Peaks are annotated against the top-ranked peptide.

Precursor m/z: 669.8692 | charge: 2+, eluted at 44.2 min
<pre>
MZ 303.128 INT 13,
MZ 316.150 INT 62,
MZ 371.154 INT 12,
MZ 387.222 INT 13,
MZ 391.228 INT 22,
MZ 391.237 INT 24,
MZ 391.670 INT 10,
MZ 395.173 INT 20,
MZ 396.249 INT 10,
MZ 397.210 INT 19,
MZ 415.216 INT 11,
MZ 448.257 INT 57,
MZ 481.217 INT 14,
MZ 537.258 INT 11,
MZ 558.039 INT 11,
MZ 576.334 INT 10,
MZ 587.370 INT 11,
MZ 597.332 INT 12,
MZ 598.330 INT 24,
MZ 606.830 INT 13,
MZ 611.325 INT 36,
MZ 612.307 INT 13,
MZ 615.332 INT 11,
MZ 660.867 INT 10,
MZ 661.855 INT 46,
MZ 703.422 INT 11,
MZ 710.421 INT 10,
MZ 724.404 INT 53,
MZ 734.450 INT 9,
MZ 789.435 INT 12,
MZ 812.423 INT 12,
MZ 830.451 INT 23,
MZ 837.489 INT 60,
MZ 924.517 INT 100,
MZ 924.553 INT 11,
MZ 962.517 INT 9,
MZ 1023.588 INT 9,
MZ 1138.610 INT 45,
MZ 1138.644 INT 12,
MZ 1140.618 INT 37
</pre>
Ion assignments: 391.237: y3 +PFK, 448.257: y4 +G, 611.325: y5 +Y, 724.404: y6 +L, 837.489: y7 +L, 924.517: y8 +S, 1023.588: y9 +V, 1138.610: y10 +D, 316.150: b3 +SID, 415.216: b4 +V, 615.332: b6 +SL, 397.210: b4-H2O, 597.332: b6-H2O, 710.421: b7-H2O, 387.222: a4, 660.867: precursor-H2O++
Call: SIDVSLLYGPFK [99%]
Mods: none | Matched intensity: 59% | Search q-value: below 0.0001 | Organism: Caulobacter vibrioides | Measured neutral mass: 1337.724 Da | Order not shown by the fragments: S1-I2, P10-K12

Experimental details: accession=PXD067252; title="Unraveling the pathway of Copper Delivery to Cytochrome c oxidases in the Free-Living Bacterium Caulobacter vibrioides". Sampled organism(s): Caulobacter vibrioides NA1000. The sample: strain: NA1000; material: whole cells. The enzyme used for digestion was trypsin. Spectra from timsTOF Pro.